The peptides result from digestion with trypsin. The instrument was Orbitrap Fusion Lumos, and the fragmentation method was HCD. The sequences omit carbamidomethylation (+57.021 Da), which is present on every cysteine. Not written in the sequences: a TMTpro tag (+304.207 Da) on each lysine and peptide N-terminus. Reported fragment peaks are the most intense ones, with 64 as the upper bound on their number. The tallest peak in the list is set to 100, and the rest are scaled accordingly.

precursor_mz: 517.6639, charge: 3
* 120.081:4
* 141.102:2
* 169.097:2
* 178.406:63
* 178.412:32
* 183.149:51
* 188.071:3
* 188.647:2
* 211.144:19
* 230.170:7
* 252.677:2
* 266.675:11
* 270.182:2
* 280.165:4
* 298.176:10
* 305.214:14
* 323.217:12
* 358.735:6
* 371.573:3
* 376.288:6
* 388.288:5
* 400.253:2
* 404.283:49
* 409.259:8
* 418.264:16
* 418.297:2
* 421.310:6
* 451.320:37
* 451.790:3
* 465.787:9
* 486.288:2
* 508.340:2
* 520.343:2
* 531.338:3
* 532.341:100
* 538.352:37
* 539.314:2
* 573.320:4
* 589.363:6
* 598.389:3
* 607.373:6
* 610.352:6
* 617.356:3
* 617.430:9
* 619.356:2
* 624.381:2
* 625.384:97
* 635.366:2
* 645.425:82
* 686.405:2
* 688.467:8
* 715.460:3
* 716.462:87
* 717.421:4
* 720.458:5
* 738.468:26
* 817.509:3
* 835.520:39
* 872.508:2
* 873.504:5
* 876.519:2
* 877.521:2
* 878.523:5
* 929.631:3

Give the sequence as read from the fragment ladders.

Precursor m/z 517.6639, charge 3+, neutral mass 1549.970 Da.

The y ions, taken from the C-terminus, build up from water plus a proton (19.018):
y1 451.320: +432.302 = K(+304.21)
y2 538.352: +87.032 = S
y3 625.384: +87.032 = S
y4 738.468: +113.084 = L/I
y5 835.520: +97.052 = P
From the last y ion to the intact peptide (MH+): 715.46 = a gap that this step does not resolve

From a start of one proton (1.007), the b ions read from the N-terminal end:
b1 404.283: +403.276 = V with the terminal +304.21
b2 532.341: +128.058 = Q
b3 645.425: +113.084 = L/I
b4 716.462: +71.037 = A

The matched peptide is VQLAPLSSK, calculated mass 1549.969 Da. The mass differences alone cannot distinguish L from I.

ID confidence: 99%
Ions assigned: 141.102 int AP-CO, 169.097 int AP, 183.149 int PL-CO, 211.144 int PL, 280.165 int PLS-H2O, 298.176 int PLS, 305.214 intact tag, 376.288 a1, 404.283 b1, 409.259 y5-H2O++, 418.264 y5++, 451.320 y1, 520.343 y2-H2O, 532.341 b2, 538.352 y2, 607.373 y3-H2O, 617.430 a3, 625.384 y3, 645.425 b3, 688.467 a4, 716.462 b4, 720.458 y4-H2O, 738.468 y4, 817.509 y5-H2O, 835.520 y5